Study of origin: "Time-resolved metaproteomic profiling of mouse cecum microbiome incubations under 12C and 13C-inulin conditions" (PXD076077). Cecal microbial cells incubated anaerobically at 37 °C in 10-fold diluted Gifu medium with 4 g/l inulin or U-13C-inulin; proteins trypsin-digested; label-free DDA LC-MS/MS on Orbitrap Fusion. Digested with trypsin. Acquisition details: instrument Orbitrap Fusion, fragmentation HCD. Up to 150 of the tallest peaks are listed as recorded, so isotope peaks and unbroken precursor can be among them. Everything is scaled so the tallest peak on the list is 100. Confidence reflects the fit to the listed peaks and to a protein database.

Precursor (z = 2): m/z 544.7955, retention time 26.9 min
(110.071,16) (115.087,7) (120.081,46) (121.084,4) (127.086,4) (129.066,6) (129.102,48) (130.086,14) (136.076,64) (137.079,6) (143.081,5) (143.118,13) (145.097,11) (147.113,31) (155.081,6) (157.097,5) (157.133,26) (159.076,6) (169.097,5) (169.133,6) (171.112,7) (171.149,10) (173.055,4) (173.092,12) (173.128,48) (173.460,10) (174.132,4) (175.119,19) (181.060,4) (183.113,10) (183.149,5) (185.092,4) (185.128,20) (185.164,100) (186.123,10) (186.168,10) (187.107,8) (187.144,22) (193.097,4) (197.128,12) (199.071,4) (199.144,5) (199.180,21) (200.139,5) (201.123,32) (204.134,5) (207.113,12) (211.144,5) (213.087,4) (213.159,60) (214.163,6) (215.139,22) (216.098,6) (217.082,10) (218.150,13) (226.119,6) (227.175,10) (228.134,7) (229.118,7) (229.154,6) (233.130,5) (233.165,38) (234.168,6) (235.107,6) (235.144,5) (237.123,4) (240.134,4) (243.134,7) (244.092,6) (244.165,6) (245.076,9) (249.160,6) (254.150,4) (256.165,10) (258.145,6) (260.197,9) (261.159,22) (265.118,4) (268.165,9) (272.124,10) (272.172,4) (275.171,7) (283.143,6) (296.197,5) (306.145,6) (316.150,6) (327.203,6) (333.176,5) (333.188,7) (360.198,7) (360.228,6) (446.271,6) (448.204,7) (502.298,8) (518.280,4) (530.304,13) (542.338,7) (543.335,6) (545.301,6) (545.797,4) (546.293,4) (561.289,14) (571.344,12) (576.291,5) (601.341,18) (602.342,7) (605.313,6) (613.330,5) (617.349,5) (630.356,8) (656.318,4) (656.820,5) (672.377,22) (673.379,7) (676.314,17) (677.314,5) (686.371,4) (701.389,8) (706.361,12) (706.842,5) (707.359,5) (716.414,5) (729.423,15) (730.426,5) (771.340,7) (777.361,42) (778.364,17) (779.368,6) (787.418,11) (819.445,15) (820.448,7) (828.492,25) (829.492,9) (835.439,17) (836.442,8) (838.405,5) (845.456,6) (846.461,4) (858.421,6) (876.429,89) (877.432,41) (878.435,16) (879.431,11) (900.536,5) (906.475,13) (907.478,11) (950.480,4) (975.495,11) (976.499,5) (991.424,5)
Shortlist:
* IVVTDIDDAK - very strong
PTMs: none
Elemental formula: C47H81N11O18
Precursor mass error: +0.3 ppm
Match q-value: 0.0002
Order not shown by the fragments: none
Marked peaks:
147.113  y(1)
218.150  y(2)
333.176  y(3)
448.204  y(4)
561.289  y(5)
676.314  y(6)
777.361  y(7)
876.429  y(8)
975.495  y(9)
213.159  b(2)
129.102  y(1)-H2O
130.086  y(1)-NH3
200.139  y(2)-H2O
201.123  y(2)-NH3
316.150  y(3)-NH3
858.421  y(8)-H2O
185.164  a(2)
186.168  a(2) M+1
214.163  b(2) M+1
677.314  y(6) M+1
778.364  y(7) M+1
779.368  y(7) M+2
877.432  y(8) M+1
878.435  y(8) M+2
879.431  y(8) M+3
976.499  y(9) M+1